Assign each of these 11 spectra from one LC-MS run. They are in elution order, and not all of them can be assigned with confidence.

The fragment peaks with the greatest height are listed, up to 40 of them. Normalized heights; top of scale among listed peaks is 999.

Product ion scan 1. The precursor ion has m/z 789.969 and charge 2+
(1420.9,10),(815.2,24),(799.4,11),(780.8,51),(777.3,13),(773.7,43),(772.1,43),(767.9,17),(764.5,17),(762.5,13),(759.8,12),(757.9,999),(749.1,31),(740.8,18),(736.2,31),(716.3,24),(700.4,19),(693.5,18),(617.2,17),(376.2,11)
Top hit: [+229.1629]-TTGQVVAM[+15.9949]K[+42.0106]K[+229.1629] (confidence 0.90)
Molecular formula: C63[13C]8H125N15[15N]2O20S
Bond coverage: 4 of 9
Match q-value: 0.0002
Protein's organism: Homo sapiens
Peak annotations: y1+ 376.2 | b4+ 617.2 | b5+ 716.3 | y4+ 764.5 | precursor-H2O++ 780.8 | b6+ 815.2

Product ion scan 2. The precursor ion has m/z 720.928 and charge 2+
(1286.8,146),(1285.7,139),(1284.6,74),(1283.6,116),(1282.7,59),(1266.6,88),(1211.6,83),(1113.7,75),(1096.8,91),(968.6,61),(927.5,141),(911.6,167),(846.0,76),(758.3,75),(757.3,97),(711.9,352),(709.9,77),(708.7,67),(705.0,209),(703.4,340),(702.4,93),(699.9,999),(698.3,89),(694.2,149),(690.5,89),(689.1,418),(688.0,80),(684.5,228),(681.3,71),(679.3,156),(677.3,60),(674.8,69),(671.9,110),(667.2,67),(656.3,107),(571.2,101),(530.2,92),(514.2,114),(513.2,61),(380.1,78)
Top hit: unidentified

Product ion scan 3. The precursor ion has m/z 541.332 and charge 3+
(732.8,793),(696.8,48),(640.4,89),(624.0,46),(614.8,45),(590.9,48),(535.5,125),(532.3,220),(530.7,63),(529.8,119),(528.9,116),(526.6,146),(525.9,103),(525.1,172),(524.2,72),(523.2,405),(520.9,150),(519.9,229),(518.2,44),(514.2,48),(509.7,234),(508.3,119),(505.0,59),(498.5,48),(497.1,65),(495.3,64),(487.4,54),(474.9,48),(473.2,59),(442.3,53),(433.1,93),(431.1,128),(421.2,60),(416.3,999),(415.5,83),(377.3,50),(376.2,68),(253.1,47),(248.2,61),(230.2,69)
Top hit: [+229.1629]-LVTRAAFNSGK[+229.1629] (confidence 0.65)
Peak annotations: y1+ 376.2 | y2+ 433.1 | b2+ 442.3 | y3+ 519.9 | b3-H2O+ 525.1 | precursor-H2O+++ 535.5 | y9++ 590.9 | y10++ 640.4

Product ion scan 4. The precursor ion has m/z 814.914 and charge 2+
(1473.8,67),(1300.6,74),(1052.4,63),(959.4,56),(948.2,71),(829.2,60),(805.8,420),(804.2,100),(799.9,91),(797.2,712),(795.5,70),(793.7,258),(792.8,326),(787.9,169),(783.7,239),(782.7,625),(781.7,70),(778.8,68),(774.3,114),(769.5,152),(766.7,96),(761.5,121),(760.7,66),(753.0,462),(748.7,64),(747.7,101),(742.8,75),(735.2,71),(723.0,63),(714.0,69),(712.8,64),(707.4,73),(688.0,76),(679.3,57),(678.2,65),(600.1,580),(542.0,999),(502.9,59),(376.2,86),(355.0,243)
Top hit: unassigned

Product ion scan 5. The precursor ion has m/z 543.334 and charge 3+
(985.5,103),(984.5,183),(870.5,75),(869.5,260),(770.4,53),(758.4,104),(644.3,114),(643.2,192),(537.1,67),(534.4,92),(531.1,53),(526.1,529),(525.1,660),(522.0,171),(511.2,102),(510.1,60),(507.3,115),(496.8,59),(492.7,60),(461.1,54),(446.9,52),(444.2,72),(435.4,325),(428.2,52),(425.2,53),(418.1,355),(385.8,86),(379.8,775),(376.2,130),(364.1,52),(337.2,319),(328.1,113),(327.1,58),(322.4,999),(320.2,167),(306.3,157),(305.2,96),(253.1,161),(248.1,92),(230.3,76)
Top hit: unidentified

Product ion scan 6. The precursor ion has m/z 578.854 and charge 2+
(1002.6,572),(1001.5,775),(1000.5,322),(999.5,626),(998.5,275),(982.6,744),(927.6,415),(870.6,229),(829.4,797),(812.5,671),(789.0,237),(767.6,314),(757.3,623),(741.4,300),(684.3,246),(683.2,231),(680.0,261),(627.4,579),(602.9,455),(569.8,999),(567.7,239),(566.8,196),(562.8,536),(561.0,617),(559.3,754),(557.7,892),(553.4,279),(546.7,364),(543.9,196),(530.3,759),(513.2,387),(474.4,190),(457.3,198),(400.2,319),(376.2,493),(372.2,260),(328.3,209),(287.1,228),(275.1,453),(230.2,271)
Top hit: no confident match

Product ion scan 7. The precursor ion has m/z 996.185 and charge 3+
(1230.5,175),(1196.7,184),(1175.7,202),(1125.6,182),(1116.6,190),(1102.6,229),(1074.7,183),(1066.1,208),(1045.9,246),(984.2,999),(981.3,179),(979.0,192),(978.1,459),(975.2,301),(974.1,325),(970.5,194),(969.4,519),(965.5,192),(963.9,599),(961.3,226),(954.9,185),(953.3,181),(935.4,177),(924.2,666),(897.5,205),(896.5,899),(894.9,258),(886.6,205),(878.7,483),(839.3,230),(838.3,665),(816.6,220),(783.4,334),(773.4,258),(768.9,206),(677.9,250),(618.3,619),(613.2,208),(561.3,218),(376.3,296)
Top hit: none found

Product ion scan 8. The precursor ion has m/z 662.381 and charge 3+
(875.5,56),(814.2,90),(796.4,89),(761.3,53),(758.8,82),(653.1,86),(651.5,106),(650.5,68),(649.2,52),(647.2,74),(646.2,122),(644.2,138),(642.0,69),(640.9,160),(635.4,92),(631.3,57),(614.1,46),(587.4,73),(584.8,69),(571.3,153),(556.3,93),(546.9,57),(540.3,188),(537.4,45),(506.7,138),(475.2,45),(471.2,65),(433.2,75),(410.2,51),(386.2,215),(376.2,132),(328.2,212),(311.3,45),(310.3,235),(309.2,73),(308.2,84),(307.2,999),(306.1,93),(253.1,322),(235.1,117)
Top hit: [+229.1629]-M[+15.9949]PPQLQNGLNLSAK[+229.1629] (confidence 0.70)
Peak annotations: y1+ 376.2 | b8++ 556.3 | b3+ 571.3 | y9++ 587.4 | y10++ 644.2 | y5+ 761.3

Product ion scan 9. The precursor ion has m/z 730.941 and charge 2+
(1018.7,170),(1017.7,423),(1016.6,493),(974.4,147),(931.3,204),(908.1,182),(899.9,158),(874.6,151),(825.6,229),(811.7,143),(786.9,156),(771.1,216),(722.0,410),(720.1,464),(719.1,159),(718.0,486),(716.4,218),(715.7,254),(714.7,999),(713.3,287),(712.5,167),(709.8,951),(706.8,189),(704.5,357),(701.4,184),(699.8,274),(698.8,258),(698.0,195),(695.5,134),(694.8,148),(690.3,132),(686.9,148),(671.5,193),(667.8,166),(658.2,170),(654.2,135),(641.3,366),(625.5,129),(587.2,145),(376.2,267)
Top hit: none found

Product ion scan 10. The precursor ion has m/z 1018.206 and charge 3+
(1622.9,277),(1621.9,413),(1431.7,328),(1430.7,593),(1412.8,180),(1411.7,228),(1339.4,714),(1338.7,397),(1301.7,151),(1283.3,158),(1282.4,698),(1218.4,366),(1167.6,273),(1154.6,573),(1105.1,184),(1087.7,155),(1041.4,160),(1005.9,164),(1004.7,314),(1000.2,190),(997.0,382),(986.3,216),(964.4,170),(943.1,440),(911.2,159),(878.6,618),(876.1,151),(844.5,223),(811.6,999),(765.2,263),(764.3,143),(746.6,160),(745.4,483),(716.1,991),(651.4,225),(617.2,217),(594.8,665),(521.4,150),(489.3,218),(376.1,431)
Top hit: unknown

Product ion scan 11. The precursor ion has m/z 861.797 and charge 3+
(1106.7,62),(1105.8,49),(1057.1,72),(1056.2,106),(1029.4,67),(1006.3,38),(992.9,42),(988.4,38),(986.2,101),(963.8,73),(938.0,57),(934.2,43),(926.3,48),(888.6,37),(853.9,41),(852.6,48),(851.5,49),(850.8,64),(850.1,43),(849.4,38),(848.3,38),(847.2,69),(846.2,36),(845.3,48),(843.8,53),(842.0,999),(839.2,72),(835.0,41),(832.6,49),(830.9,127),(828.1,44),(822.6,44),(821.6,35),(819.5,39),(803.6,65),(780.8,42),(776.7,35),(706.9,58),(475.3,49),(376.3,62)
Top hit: no reliable match

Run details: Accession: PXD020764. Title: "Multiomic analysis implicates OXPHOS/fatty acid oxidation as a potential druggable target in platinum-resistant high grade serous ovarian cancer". The sample under study is from Homo sapiens. Sample conditions: material: cells; health: high grade serous ovarian cancer; extract: acetyl-lysine peptide enrichment (acetylome); multiplexed conditions: cell line pairs (platinum-sensitive and resistant), carboplatin 8 h, 24 h or vehicle, plus bridge channel. Digestion: trypsin. Mass spectrometer: Orbitrap Fusion. Fragmentation method: CID. Fragment m/z values are accurate only to about 0.5.